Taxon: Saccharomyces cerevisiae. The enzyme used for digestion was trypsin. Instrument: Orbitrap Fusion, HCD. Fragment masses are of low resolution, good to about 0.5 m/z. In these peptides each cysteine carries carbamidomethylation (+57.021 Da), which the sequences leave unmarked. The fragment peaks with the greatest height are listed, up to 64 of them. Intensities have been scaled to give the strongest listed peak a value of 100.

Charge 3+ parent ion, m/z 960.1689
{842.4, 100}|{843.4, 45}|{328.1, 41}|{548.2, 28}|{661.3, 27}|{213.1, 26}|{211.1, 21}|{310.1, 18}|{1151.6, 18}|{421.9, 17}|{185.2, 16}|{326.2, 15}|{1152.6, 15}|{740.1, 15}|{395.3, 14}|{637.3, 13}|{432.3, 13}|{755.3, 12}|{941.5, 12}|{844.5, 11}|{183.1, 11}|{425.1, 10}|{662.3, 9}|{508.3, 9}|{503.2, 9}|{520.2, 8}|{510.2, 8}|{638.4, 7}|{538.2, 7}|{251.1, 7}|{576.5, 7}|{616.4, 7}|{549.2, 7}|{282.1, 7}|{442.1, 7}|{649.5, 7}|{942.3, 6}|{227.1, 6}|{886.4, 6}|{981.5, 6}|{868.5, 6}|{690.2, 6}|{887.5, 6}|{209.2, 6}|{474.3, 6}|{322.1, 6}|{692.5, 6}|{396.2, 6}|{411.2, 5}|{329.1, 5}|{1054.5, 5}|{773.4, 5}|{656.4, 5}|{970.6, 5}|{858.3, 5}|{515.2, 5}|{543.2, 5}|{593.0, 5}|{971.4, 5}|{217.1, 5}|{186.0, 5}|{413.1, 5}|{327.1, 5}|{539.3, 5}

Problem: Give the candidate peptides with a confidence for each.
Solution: {"VLLSICSLLTDANPDDPLVPEIAHIY": "near certain"}

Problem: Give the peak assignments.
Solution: 185.2 a2 | 213.1 b2 | 326.2 b3 | 395.3 b4-H2O | 413.1 b4 | 421.9 y7^2+ | 432.3 y3 | 503.2 y4 | 508.3 b5-H2O | 576.5 y10^2+ | 616.4 y5 | 740.1 y13^2+ | 755.3 b7-H2O | 773.4 b7 | 842.4 y7 | 843.4 y7 isotope | 868.5 b8-H2O | 886.4 b8 | 941.5 y8 | 942.3 y8 isotope | 981.5 b9-H2O | 1054.5 y9 | 1151.6 y10 | 1152.6 y10 isotope

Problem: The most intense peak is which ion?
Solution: The peak at m/z 842.4 is the ion y7, which here means the last 7 residues (PEIAHIY), charge 1+.

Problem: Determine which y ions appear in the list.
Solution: y3, y4, y5, y7, y8, y9, y10 and y13.